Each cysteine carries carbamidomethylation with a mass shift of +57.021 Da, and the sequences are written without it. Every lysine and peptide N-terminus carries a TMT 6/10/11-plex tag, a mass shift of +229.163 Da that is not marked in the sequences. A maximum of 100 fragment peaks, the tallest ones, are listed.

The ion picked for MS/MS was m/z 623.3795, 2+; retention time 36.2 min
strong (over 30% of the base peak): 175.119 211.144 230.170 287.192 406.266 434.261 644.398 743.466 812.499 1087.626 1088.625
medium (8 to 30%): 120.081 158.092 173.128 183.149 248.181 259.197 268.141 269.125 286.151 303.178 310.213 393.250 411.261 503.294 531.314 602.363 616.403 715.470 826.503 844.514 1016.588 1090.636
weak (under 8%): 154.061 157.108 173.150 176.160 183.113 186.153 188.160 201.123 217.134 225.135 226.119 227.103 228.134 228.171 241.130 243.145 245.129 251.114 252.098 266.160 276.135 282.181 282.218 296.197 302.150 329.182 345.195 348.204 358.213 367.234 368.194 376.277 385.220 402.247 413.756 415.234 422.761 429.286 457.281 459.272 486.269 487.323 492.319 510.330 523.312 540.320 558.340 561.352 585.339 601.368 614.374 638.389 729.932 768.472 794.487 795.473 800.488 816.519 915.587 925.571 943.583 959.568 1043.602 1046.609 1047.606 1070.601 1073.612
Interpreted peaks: 175.12 is y1 +R, 303.18 is y2 +Q, 402.25 is y3 +V, 503.29 is y4 +T, 602.36 is y5 +V, 812.50 is y7 +PL, 959.57 is y8 +F, 287.19 is b1 +G, 434.26 is b2 +F, 531.31 is b3 +P, 644.40 is b4 +L, 743.47 is b5 +V, 844.51 is b6 +T, 943.58 is b7 +V, 157.11 is y1-H2O, 158.09 is y1-NH3, 286.15 is y2-NH3, 385.22 is y3-NH3, 486.27 is y4-NH3, 243.15 is y4-H2O 2+, 585.34 is y5-NH3, 794.49 is y7-H2O, 795.47 is y7-NH3, 826.50 is b6-H2O, 925.57 is b7-H2O, 259.20 is a1, 406.27 is a2, 616.40 is a4, 715.47 is a5, 816.52 is a6, 915.59 is a7, 614.37 is parent-H2O 2+, 173.13 is VT-CO internal, 183.11 is VT-H2O internal, 183.15 is PL-CO internal, 201.12 is VT internal, 211.14 is PL internal, 217.13 is FP-CO internal, 228.13 is VQ internal, 245.13 is FP internal, 310.21 is PLV internal, 329.18 is TVQ internal, 358.21 is FPL internal, 411.26 is PLVT internal, 457.28 is FPLV internal, 510.33 is PLVTV internal, 638.39 is PLVTVQ internal, 120.08 is immonium F, 230.17 is intact tag
Peptide call: GFPLVTVQR
Confidence: 0.99
Chemical formula: C55[13C]4H97N14[15N]O14
Calculated monoisotopic mass: 1244.7444 Da
Backbone bonds with an ion: 8 of 8
Protein's organism: Rattus norvegicus
Observed mass: 1244.744 Da

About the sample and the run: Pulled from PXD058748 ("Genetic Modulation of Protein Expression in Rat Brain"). Source species: Rattus norvegicus. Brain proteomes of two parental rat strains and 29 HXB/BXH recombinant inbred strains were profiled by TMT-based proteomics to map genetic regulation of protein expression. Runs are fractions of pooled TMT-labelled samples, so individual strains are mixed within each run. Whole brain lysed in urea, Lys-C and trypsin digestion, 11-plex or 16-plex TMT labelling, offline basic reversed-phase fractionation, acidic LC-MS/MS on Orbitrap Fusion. Experimental condition: material: whole brain. For digestion, trypsin was used. Tandem mass spectra were obtained on Orbitrap Fusion by means of HCD fragmentation.